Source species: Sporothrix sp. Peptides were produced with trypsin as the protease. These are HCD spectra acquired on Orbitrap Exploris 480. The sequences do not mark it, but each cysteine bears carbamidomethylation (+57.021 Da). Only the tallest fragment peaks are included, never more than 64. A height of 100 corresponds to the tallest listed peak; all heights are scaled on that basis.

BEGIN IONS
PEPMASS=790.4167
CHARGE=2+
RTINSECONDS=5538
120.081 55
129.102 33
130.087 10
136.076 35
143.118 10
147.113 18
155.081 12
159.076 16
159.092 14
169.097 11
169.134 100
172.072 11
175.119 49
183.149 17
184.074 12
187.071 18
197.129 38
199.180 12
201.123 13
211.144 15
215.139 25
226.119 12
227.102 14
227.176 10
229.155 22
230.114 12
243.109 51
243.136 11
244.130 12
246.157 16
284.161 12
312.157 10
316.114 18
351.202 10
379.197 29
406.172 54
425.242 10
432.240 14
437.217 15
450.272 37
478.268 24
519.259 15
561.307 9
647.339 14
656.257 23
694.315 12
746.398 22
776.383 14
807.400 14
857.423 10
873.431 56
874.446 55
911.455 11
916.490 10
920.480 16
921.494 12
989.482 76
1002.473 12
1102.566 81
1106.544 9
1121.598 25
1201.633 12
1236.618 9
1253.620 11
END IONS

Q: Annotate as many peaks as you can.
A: 175.119: y1+ +R | 246.157: y2+ +A | 432.240: y3+ +W | 746.398: y6+ +SNL | 874.446: y7+ +Q | 989.482: y8+ +D | 1102.566: y9+ +I | 1201.633: y10+ +V | 379.197: b4+ | 478.268: b5+ +V | 857.423: y7-NH3+ | 351.202: a4+ | 450.272: a5+ | 425.242: int PVID | 159.092: immonium W

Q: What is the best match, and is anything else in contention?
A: [Gln->pyro-Glu]-QGLPVIDQSNLWAR
Est. probability: 99%
Lower-ranked matches: none

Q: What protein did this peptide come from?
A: Translation initiation factor 5A-like N-terminal domain-containing protein (SEUCBS140593_003889, A0ABP0BIH4, Sporothrix eucalyptigena), residues 360 to 373.

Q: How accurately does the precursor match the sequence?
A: Calculation gives m/z 790.4150, hence an error of +2.2 ppm.